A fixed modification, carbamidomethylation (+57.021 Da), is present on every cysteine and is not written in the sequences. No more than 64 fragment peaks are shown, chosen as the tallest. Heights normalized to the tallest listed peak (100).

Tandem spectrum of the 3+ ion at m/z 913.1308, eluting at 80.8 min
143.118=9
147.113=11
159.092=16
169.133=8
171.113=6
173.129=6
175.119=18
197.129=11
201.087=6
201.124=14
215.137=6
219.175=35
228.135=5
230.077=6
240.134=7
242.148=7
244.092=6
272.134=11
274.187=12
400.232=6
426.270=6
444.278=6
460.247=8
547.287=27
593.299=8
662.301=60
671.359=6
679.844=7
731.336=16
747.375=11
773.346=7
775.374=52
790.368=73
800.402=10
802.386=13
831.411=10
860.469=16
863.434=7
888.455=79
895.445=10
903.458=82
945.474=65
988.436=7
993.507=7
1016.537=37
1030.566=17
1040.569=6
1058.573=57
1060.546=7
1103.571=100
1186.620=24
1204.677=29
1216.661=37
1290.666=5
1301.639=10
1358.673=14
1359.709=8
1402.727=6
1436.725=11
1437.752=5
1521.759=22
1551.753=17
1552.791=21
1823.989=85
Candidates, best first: {"RN(+0.98)DFQLIGIQDGYLSLLQDSGEVR": "80%", "RNDFQ(+0.98)LIGIQDGYLSLLQDSGEVR": "10%"}
Positional isomers that this scan does not fully resolve.
Protein match: Eukaryotic translation initiation factor 5A-1 (EIF5A, P63241) | Location: 86-109 | Measured neutral mass: 2736.371 Da
Peaks accounted for (first sequence): 143.118 [int(IG-CO)] | 171.113 [int(IG)] | 173.129 [int(LS-CO)] | 175.119 [y1] | 201.124 [int(LS)] | 242.148 [int(QL)] | 244.092 [int(QD)] | 272.134 [b2] | 274.187 [y2] | 460.247 [y4] | 547.287 [y5] | 662.301 [b5] | 679.844 [b12^2+] | 747.375 [a6] | 773.346 [y7-NH3] | 775.374 [b6] | 790.368 [y7] | 831.411 [y15-H2O^2+] | 888.455 [b7] | 903.458 [y8] | 945.474 [b8] | 1016.537 [y9] | 1030.566 [a9] | 1040.569 [b9-H2O] | 1058.573 [b9] | 1103.571 [y10] | 1186.620 [b10] | 1216.661 [y11] | 1301.639 [b11] | 1358.673 [b12] | 1436.725 [y13] | 1521.759 [b13] | 1551.753 [y14]

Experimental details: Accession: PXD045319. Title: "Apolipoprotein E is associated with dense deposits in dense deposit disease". The specimen is from Homo sapiens. Digestion: trypsin.